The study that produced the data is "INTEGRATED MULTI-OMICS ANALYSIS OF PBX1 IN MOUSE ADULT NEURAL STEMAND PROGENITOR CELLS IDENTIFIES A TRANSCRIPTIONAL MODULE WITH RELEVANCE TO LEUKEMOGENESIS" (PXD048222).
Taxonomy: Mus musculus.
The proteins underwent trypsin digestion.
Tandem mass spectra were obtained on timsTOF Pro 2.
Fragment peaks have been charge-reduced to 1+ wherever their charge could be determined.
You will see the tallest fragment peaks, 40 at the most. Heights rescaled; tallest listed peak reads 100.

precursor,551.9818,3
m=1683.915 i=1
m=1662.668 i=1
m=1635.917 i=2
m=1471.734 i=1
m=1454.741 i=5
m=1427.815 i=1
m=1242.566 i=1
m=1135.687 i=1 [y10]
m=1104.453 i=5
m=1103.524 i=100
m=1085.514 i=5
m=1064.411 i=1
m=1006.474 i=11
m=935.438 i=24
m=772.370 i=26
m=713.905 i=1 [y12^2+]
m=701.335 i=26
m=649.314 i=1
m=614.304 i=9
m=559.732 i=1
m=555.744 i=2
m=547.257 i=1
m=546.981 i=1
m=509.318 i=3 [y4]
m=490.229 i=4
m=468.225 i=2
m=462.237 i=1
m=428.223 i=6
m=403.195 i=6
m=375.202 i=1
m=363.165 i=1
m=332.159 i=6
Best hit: QVYQASLELIPHKK (60%) / something unlisted (40%)
Observed mass: 1652.924 Da